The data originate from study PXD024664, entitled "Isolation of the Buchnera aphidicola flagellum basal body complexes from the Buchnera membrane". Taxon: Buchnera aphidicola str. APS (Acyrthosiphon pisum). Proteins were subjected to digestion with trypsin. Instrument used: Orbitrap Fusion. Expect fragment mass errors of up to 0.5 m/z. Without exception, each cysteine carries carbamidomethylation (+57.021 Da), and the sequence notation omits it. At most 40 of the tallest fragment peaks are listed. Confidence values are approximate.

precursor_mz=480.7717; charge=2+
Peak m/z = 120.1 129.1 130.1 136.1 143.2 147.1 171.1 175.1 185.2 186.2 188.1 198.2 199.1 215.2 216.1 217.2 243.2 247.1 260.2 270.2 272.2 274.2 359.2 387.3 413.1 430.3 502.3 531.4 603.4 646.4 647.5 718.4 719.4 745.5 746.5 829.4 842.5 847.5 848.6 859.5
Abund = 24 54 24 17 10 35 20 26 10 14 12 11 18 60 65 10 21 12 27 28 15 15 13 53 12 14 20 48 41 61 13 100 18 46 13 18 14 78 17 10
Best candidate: TNVDTGLIK - 0.99
Mass error: +0.1 ppm
Share of listed intensity explained: 41%
Bonds covered: 6 of 8
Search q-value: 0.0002
Protein match: Elongation factor Ts (tsf, P57326)
Peak labels:
mz,ion
129.1,y1-H2O
147.1,y1
188.1,a2
198.2,b2-H2O
199.1,b2-NH3
216.1,b2
243.2,y2-NH3
260.2,y2
430.3,y4 or b4
531.4,y5
646.4,y6
647.5,y6 M+1
745.5,y7
746.5,y7 M+1
842.5,y8-NH3
859.5,y8